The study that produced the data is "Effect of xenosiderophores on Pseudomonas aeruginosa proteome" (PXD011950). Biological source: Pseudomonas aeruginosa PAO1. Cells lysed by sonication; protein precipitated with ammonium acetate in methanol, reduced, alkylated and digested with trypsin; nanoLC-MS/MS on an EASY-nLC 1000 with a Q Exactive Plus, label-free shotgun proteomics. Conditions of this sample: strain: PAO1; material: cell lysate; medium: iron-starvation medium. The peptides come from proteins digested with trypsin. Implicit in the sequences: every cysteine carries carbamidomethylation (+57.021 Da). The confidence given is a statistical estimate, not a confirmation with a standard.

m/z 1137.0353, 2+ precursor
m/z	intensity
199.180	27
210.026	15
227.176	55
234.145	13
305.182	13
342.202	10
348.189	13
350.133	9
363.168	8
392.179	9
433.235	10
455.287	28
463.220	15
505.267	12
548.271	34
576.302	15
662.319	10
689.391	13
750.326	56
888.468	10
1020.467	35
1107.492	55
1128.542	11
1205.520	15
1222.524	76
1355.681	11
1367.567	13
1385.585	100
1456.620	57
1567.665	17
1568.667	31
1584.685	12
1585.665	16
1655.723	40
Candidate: LLLDYAQAYN[Deamidated]SGNVSDDQASK - 99%
Mods: deamidation on N10
Precursor error: +2.9 ppm
Share of listed intensity explained: 87%
Bonds covered: 14 of 20
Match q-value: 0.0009
Protein: Transcriptional regulator (CAZ10_33105, A0A071L5M7)
Location: 89-109
Precursor neutral mass: 2272.056 Da
Order not fixed by the main ion series: L3-D4, G12-V14, S15-D16, S20-K21
Peak identities: 234.145 -> y2, 305.182 -> y3, 433.235 -> y4, 548.271 -> y5, 750.326 -> y7, 1020.467 -> y10, 1107.492 -> y11, 1222.524 -> y12, 1385.585 -> y13, 1456.620 -> y14, 1584.685 -> y15, 1655.723 -> y16, 227.176 -> b2, 455.287 -> b4, 689.391 -> b6, 1367.567 -> y13-H2O, 1567.665 -> y15-NH3, 199.180 -> a2, 342.202 -> internal LLD, 350.133 -> internal DYA, 363.168 -> internal YAQ, 392.179 -> internal LDY, 463.220 -> internal LDYA, 505.267 -> internal LLDY, 1568.667 -> y15-NH3 M+1